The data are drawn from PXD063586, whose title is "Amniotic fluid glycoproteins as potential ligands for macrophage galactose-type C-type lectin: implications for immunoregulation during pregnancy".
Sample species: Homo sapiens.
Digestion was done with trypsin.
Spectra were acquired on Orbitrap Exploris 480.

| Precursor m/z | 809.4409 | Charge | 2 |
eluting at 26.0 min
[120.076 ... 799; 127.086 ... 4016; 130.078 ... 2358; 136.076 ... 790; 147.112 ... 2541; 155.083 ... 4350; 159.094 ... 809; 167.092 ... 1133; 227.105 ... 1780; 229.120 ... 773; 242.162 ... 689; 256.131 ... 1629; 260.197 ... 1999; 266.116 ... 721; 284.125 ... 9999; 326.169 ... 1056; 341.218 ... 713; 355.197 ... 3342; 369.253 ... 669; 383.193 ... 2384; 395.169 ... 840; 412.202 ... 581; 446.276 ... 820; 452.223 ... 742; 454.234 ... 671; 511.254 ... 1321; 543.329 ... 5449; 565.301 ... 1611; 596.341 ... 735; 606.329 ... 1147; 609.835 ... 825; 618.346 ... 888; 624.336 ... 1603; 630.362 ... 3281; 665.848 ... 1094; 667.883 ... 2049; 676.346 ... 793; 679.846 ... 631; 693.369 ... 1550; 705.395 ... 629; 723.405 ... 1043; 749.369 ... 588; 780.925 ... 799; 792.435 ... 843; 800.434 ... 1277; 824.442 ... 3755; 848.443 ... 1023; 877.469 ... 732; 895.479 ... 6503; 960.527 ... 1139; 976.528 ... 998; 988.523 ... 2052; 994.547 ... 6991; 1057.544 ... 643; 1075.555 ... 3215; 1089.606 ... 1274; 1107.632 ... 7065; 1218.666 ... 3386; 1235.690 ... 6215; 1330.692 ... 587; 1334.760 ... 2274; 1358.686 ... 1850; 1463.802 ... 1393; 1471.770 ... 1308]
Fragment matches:
147.112,y1
260.197,y2
446.276,y3
543.329,y4
630.362,y5
824.442,y6
895.479,y7
994.547,y8
1107.632,y9
1235.690,y10
618.346,y10++
1334.760,y11
667.883,y11++
1463.802,y12
780.925,y13++
155.083,b2
284.125,b3
383.193,b4
511.254,b5
624.336,b6
723.405,b7
988.523,b9
1075.555,b10
1358.686,b12
679.846,b12++
1471.770,b13
877.469,y7-H2O
976.528,y8-H2O
1218.666,y10-NH3
609.835,y10-NH3++
266.116,b3-H2O
606.329,b6-H2O
705.395,b7-H2O
1057.544,b10-H2O
127.086,a2
256.131,a3
355.197,a4
596.341,a6
960.527,a9
1330.692,a12
800.434,precursor-H2O++
227.105,int. PE
229.120,int. EV
326.169,int. PEV
341.218,int. VQL
452.223,int. VAH[Carbamidomethyl]S
159.094,immonium W
Candidate: GPEVQLVAH[Carbamidomethyl]SPWLK
Match probability: 90%
Runners-up: none close
PTMs: carbamidomethylation on H9
Error: -0.1 ppm
Matched intensity: 86%
Cleavages seen: 13 of 13
Neutral mass: 1616.867 Da